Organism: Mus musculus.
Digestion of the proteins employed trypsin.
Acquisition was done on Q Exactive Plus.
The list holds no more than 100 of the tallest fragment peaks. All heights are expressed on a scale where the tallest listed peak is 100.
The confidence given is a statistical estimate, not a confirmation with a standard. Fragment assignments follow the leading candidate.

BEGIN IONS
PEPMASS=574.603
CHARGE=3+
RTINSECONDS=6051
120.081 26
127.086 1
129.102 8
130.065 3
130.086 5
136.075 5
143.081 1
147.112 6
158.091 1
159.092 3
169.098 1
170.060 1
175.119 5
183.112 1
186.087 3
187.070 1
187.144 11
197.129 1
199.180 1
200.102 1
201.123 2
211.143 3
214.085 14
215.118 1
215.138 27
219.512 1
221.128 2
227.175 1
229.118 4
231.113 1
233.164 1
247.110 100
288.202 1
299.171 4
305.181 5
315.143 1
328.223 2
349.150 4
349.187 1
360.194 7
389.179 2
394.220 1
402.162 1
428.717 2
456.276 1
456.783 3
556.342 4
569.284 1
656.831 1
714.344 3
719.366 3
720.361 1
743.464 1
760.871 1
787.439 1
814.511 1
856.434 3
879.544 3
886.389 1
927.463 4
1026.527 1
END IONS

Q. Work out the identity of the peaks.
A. 147.112 [y1 +K]; 305.181 [y3 +GT]; 719.366 [y6 +WLD]; 856.434 [y7 +H]; 428.717 [y7^2]; 927.463 [y8 +A]; 1026.527 [y9 +V]; 656.831 [y12^2 +SAQ]; 714.344 [y13^2 +D]; 129.102 [y1-H2O]; 130.086 [y1-NH3]; 569.284 [y10-NH3^2]; 231.113 [b2-CH4SO]; 299.171 [int AQV]; 402.162 [int DSAQ]; 120.081 [imm F]; 159.092 [imm W]

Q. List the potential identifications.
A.
1. FM[+15.9949]DSAQVAHWLDGTK (prob. 99%)

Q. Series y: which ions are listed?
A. y1, y3, y6, y7, y8, y9, y12 and y13.

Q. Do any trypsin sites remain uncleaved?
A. The peptide contains none.